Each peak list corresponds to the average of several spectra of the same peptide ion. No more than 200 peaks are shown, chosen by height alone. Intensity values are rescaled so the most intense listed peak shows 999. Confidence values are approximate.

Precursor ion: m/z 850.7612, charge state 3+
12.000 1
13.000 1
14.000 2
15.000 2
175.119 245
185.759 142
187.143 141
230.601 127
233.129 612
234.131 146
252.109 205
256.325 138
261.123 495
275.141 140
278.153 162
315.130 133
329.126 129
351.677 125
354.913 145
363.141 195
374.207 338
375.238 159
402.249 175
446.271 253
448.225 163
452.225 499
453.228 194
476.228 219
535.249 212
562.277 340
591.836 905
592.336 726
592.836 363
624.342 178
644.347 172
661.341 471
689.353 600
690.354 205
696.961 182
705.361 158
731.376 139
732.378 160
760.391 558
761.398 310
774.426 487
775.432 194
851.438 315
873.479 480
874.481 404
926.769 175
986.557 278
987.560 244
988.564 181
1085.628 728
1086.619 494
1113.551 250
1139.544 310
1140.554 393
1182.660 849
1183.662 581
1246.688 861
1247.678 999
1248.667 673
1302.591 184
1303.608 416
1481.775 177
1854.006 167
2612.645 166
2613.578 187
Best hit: AGFTASAVC[+57.0215]SVTDTPPTLLVC[+57.0215]LNR
Probability correct: 90%
Elemental formula: C109H180N30O36S2
Explained intensity: 34%
From protein: FMN reductase (NADH) RutF (rutF, P75893)
Organism: Escherichia coli
Residues whose order the peaks leave open: A1-A5, A7-V8, C9-T14, P16-L18, L22-N23
Matched peaks: y_1 (175.119), y_3 (402.249), y_4 (562.277), y_5 (661.341), y_6 (774.426), y_9 (1085.628), y_10 (1182.660), y_10 2+ (591.836), b_5 (448.225), b_6 (535.249), b_8 (705.361), y_13-H2O (1481.775), y_10 2+ 13C (592.336), y_10 2+ 13C2 (592.836), y_6 13C (775.432), y_9 13C (1086.619), y_10 13C (1183.662)

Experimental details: Organism: Escherichia coli. Fragmented using HCD.